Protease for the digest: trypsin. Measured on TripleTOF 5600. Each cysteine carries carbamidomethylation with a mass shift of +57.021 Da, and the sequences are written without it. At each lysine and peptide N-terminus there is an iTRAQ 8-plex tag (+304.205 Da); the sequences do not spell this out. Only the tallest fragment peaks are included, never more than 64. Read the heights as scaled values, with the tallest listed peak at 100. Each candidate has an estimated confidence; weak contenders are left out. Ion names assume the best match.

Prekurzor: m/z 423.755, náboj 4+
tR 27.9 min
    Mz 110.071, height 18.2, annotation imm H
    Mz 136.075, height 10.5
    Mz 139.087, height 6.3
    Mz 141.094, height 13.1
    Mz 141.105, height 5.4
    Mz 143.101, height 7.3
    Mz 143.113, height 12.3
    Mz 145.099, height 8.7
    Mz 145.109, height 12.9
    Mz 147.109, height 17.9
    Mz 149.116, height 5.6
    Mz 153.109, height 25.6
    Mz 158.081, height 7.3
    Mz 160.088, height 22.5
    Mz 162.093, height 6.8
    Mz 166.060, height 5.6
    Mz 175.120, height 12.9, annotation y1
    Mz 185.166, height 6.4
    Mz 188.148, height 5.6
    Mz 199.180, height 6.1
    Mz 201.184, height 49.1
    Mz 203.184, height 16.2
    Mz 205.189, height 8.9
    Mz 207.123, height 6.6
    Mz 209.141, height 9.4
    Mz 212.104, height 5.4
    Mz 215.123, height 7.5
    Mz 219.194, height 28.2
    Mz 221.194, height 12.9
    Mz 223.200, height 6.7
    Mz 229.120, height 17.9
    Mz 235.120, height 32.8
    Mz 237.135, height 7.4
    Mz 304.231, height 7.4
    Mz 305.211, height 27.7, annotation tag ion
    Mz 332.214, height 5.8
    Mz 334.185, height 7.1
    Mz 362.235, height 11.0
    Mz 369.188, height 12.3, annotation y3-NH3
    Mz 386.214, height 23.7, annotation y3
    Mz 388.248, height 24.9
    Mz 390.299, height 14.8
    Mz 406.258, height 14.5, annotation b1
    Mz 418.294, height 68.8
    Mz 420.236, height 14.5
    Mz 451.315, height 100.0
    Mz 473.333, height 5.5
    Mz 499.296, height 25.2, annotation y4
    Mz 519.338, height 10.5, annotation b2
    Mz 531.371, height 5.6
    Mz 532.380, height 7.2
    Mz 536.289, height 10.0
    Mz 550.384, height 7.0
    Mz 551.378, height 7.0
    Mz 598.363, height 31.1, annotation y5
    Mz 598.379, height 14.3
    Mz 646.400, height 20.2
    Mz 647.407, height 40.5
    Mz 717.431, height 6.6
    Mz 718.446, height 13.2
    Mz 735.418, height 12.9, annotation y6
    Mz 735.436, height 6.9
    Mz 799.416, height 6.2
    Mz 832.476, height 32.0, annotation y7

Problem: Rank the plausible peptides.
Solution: TLIVEPHVIPNR (confidence 99%)

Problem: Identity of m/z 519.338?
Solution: m/z 519.338 is labelled b2, which refers to the first 2 residues (TL), charge 1+.